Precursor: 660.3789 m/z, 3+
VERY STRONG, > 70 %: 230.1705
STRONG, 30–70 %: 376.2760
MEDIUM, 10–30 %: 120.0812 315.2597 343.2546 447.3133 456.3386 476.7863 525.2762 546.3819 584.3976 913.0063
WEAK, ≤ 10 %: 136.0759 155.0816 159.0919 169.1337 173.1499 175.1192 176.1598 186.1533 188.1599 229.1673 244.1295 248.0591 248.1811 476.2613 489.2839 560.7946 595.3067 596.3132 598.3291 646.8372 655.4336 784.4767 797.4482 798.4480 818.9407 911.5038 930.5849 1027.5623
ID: (+229.16)-LLQAEQDAAEIVAK(+229.16) plus a sodium ion in place of a proton (+21.982 Da), site not determined
Assignment confidence: probable, 90%
Other contenders: none found
Peak labels: {"376.2760": "y1", "447.3133": "y2", "546.3819": "y3", "930.5849": "y7", "598.3291": "y9++", "818.9407": "y13++", "343.2546": "b1", "456.3386": "b2", "584.3976": "b3", "655.4336": "b4", "784.4767": "b5", "315.2597": "a1", "230.1705": "intact tag"}

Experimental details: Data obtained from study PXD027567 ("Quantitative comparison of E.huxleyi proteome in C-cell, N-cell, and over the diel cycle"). The sample was taken from Emiliania huxleyi. Digestion enzyme: trypsin. Instrument: Q Exactive HF (fragmentation by HCD).